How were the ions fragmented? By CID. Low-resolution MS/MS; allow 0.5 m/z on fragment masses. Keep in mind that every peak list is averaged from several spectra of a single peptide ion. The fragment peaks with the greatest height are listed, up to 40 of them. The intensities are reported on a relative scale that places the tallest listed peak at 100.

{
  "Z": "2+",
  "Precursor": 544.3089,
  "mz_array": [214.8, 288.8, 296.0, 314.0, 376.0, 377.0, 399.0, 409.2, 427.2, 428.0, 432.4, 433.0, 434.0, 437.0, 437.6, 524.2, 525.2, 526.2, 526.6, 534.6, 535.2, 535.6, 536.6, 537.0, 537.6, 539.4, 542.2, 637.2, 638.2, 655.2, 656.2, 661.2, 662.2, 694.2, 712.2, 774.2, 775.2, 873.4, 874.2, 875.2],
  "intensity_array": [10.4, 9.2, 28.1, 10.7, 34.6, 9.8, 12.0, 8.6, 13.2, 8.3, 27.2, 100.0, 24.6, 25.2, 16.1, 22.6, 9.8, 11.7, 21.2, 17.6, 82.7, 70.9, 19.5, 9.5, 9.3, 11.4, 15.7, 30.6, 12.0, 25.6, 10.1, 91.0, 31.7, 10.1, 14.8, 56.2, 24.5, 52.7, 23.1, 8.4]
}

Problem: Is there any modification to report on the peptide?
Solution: Negative.

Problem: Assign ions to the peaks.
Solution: 376.0 -> y3 +SNR, 433.0 -> y4 +G, 661.2 -> y6 +DL, 774.2 -> y7 +L, 873.4 -> y8 +V, 314.0 -> b3 +LTV, 427.2 -> b4 +L, 542.2 -> b5 +D, 655.2 -> b6 +L, 712.2 -> b7 +G, 296.0 -> b3-H2O, 409.2 -> b4-H2O, 524.2 -> b5-H2O, 637.2 -> b6-H2O, 694.2 -> b7-H2O, 535.2 -> precursor-H2O++, 377.0 -> y3 M+1, 434.0 -> y4 M+1, 525.2 -> b5-H2O M+1, 638.2 -> b6-H2O M+1, 656.2 -> b6 M+1, 662.2 -> y6 M+1, 775.2 -> y7 M+1

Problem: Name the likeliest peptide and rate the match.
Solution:
1. LTVLDLGSNR	0.99

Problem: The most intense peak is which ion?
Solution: The peak at m/z 433.0 comes from y4, that is, the last 4 residues (GSNR), charge 1+.